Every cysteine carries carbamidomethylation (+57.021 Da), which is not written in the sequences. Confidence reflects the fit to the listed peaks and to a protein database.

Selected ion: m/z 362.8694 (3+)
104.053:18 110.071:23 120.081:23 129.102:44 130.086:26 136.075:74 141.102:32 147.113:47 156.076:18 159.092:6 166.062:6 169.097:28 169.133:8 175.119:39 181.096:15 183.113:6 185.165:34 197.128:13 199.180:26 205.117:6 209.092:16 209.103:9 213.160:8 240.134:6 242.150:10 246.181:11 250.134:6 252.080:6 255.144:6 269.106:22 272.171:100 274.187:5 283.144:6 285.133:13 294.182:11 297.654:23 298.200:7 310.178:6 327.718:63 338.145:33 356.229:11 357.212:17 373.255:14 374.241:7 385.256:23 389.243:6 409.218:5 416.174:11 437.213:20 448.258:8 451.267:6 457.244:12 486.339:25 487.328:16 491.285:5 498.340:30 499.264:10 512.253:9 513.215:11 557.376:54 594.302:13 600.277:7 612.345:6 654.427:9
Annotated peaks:
- H immonium, 110.071
- y1-H2O, 129.102
- y1-NH3, 130.086
- Y immonium, 136.075
- y1, 147.113
- b2, 209.103
- y2, 246.181
- b3, 338.145
- y3-H2O, 356.229
- y3-NH3, 357.212
- y3, 374.241
- a4, 409.218
- b4, 437.213
- y4, 487.328
- b5, 600.277
Top hit: AHEVYLQVK
Confidence: almost certain
Chemical formula: C50H79N13O14
Calculated mass: 1085.5869 Da
Precursor mass error: -0.5 ppm
Explained intensity: 29%
Bond coverage: 7 of 8
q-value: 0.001
Order not fixed by the main ion series: A1-H2

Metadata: organism=Arabidopsis thaliana. Conditions of this sample: material: anthers; time: flower stage 12-15; genotype: QQS overexpression (35S:QQS-Flag); extract: anti-FLAG immunoprecipitation. Digestion: trypsin. Spectra from LTQ, fragmentation method HCD.